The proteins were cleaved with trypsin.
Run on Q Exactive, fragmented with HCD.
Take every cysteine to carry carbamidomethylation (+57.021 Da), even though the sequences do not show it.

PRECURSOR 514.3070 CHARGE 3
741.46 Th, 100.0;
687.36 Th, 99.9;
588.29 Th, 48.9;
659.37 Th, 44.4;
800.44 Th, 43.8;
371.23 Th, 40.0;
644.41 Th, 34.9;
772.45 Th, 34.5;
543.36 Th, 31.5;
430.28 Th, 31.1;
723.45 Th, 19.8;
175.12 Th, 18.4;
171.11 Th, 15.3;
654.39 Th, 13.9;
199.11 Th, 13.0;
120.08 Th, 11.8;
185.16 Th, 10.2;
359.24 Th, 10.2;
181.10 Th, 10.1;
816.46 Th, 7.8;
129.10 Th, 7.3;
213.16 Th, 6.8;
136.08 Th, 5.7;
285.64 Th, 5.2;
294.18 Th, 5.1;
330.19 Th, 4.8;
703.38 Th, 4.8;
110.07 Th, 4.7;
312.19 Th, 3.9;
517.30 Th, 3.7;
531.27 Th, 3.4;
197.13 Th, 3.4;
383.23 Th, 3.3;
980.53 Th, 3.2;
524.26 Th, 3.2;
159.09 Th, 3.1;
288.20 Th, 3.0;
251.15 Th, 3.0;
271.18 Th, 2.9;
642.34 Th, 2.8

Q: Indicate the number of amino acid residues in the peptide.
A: 14 residues in total.

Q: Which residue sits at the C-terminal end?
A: The residue is arginine (R).

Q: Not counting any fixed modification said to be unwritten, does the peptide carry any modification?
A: Nope.

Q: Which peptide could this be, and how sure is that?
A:
1) RCITGVLPTLAALR, near certain

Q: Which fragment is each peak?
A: 175.12 = y(1), 288.20 = y(2), 359.24 = y(3), 430.28 = y(4), 543.36 = y(5), 644.41 = y(6), 741.46 = y(7), 371.23 = y(7)^2, 531.27 = b(4), 588.29 = b(5), 687.36 = b(6), 800.44 = b(7), 271.18 = y(2)-NH3, 723.45 = y(7)-H2O, 285.64 = b(5)-H2O^2, 980.53 = b(9)-H2O, 659.37 = a(6), 772.45 = a(7), 171.11 = int(PT-CO), 181.10 = int(PT-H2O), 185.16 = int(VL-CO), 199.11 = int(PT), 213.16 = int(VL), 294.18 = int(LPT-H2O), 312.19 = int(LPT), 383.23 = int(PTLA)

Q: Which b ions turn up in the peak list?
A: b4, b5, b6 and b7.